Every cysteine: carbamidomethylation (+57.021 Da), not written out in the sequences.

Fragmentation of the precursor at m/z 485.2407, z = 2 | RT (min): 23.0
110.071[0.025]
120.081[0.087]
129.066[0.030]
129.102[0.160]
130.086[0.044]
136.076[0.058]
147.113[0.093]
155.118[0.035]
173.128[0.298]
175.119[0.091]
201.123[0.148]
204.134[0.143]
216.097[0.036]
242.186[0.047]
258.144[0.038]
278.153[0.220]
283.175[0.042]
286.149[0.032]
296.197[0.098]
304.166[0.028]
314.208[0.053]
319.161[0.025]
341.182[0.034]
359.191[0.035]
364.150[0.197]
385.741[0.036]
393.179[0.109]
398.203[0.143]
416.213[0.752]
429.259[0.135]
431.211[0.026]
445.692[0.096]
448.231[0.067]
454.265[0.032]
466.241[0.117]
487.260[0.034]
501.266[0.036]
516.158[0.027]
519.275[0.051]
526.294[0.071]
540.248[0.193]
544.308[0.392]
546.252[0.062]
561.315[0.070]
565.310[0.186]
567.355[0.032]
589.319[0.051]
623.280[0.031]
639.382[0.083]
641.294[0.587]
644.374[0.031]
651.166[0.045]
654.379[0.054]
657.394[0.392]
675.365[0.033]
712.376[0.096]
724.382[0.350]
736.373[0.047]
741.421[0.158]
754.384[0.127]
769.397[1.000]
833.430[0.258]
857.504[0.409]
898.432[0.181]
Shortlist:
  AGSLTFDMK	0.99
Mods: none
Formula: C42H68N10O14S
Explained intensity: 25%
Bond coverage: 8 of 8
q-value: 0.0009
Order taken from the database: none
Assignments:
m/z 641.29: y5
m/z 278.15: y2
m/z 364.15: TFD internal
m/z 540.25: y4
m/z 898.43: y8
m/z 129.10: y1-H2O
m/z 754.38: y6
m/z 393.18: y3
m/z 147.11: y1
m/z 120.08: imm(F)
m/z 736.37: y6-H2O
m/z 130.09: y1-NH3
m/z 258.14: GSL internal
m/z 216.10: b3
m/z 359.19: GSLT internal
m/z 623.28: y5-H2O
m/z 129.07: b2

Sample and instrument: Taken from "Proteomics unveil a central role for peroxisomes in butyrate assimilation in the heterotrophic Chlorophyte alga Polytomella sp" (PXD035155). The sample is from Polytomella sp. SAG 198.80. Experimental condition: strain: SAG 198.80; material: cells; medium: HAP medium with acetate (1 gC/L); time: exponential growth phase. For digestion, trypsin was used. Mass spectrometer: Q Exactive HF.